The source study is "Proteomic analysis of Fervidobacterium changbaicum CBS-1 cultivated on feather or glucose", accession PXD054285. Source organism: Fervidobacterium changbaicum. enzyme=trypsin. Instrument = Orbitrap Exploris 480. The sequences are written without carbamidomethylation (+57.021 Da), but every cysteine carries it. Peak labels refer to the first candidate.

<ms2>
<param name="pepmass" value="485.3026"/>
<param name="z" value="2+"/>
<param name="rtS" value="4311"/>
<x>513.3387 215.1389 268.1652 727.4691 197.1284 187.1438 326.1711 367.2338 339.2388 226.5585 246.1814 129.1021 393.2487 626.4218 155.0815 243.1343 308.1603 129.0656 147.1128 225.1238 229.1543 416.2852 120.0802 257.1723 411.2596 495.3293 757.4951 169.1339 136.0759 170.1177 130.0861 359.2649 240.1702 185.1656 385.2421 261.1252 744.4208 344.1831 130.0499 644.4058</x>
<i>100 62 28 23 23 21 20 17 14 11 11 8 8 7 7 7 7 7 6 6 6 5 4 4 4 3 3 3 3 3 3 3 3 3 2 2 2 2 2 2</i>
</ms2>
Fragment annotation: {"y1": 147.1128, "y2": 246.1814, "y3": 359.2649, "y4": 416.2852, "y5": 513.3387, "y5++": 257.1723, "y6": 626.4218, "y7": 727.4691, "b2": 243.1343, "b3": 344.1831, "y1-H2O": 129.1021, "y1-NH3": 130.0861, "y2-NH3": 229.1543, "b2-H2O": 225.1238, "b3-H2O": 326.1711, "a2": 215.1389, "internal-PG": 155.0815, "internal-IPG": 268.1652, "internal-PGLV": 367.2338}
Peptide call: EITIPGLVK
How sure: 0.50
Other contenders: ELTIPGLVK (0.50)
Neutral mass: 968.591 Da